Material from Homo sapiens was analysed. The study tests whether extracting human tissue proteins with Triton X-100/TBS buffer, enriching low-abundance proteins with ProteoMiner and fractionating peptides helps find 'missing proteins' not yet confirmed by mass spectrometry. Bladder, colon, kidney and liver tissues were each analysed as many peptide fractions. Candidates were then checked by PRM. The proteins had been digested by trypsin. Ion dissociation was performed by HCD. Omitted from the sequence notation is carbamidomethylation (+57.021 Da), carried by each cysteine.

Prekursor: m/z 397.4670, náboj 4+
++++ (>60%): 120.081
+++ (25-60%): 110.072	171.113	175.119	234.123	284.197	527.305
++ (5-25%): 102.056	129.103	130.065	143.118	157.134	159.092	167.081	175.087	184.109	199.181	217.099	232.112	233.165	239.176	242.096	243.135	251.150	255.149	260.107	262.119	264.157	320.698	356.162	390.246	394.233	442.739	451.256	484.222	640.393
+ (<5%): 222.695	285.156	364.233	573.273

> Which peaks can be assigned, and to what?
175.119 y1 | 390.246 y3 | 527.305 y4 | 264.157 y4++ | 640.393 y5 | 320.698 y5++ | 394.233 y6++ | 451.256 y7++ | 260.107 b2 | 573.273 b5 | 255.149 y4-H2O++ | 442.739 y7-NH3++ | 242.096 b2-H2O | 356.162 b3-NH3 | 484.222 b4-H2O | 232.112 a2 | 234.123 int(NF-CO) | 243.135 int(LE) | 251.150 int(LH) | 262.119 int(NF) | 102.056 immonium E | 110.072 immonium H | 120.081 immonium F

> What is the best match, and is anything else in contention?
QMLEALNFLHSKR
How sure: confident
Close rivals: -

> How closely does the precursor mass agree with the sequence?
Referenced to the computed m/z of 397.4672, the error is -0.6 ppm.

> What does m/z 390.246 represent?
The peak at m/z 390.246 belongs to y3, i.e. the last 3 residues (SKR), charge 1+.

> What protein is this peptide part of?
Serine/threonine-protein kinase 10 (STK10, O94804), residues 140 to 152.

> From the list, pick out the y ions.
y1, y3, y4, y5, y6 and y7.